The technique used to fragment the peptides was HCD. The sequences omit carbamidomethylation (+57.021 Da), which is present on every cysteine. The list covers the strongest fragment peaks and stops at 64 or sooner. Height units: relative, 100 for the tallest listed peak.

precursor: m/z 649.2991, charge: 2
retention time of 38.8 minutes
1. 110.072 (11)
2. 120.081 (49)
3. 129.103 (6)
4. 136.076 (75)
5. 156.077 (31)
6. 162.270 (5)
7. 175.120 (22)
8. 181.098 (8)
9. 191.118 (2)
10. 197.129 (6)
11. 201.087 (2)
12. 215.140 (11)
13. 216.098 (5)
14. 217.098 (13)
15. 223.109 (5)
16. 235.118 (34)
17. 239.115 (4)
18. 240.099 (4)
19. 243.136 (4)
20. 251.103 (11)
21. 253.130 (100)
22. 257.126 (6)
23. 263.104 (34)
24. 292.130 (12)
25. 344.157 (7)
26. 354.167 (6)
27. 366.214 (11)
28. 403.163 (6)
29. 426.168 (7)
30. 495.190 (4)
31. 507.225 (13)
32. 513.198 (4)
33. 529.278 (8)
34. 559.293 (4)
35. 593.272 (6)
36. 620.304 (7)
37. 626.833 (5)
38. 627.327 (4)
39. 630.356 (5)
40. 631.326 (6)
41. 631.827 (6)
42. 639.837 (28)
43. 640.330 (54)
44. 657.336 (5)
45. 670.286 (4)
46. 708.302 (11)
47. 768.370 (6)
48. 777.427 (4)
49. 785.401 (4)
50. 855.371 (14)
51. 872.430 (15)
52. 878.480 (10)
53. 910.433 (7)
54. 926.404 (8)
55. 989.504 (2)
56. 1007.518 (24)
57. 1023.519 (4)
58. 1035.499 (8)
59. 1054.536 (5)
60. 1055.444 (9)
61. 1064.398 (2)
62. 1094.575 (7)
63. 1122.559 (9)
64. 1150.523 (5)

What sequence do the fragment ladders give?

Precursor m/z 649.2991, charge 2+, neutral mass 1296.584 Da.

In the y series, reading runs from the C-terminus and begins at water plus a proton (19.018):
y1 156.077: +137.059 = H
y2 253.130: +97.053 = P
y3 366.214: +113.084 = L/I
y4 529.278: +163.064 = Y
y5 657.336: +128.058 = Q
y6 785.401: +128.065 = Q
y7 872.430: +87.029 = S
y8 1035.499: +163.069 = Y
y9 1150.523: +115.024 = D
Last y -> MH+ (whole peptide): 147.07 = F

Starting from a proton (1.007), the b series reads from the N-terminus:
b2 263.104: +262.097 = a gap that may be D + F, or M + M (this step gives no order)
b3 426.168: +163.064 = Y
b4 513.198: +87.030 = S

Match: FDYSQQYIPH, calculated mass 1296.578 Da. Telling L from I takes more than these masses.

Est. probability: 0.99
Identified fragments: y(1) (156.077), y(2) (253.130), y(3) (366.214), y(4) (529.278), y(5) (657.336), y(6) (785.401), y(7) (872.430), y(8) (1035.499), y(9) (1150.523), b(2) (263.104), b(3) (426.168), b(4) (513.198), y(2)-H2O (235.118), y(6)-NH3 (768.370), b(4)-H2O (495.190), SQ internal (216.098), YS-CO internal (223.109), YS internal (251.103), QQ internal (257.126), QY internal (292.130), SQQ internal (344.157), YSQQ internal (507.225), H immonium (110.072), F immonium (120.081), Y immonium (136.076)